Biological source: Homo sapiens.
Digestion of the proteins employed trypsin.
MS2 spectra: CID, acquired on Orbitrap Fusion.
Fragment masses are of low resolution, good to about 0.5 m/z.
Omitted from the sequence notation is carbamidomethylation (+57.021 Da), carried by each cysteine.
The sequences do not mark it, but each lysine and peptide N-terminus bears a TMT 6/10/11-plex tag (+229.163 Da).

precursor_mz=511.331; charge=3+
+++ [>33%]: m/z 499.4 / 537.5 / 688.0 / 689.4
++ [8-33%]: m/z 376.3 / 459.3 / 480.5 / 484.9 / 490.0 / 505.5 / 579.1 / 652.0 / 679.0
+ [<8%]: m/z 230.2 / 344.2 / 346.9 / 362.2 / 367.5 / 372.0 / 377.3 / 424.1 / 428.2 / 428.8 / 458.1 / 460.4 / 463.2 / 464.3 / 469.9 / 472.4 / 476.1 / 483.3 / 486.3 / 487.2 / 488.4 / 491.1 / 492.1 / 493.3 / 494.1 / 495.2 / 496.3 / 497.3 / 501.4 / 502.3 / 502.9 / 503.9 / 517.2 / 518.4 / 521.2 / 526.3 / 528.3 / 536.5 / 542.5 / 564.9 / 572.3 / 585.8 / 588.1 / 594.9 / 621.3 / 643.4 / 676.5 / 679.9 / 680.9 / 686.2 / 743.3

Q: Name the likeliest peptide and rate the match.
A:
* NDLNLKK (99%)

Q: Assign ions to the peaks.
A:
344.2: b1
376.3: y1
377.3: y1+i
459.3: b2
460.4: b2+i
505.5: precursor-H2O(3+)
537.5: y5(2+)
572.3: b3
579.1: b6(2+)
594.9: y6(2+)

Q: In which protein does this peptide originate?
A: Desmoplakin (DSP, P15924), residues 816 to 822.

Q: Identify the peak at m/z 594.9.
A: m/z 594.9 is due to y6(2+), that is, the last 6 residues (DLNLKK), charge 2+.

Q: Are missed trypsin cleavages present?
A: 1: after K6.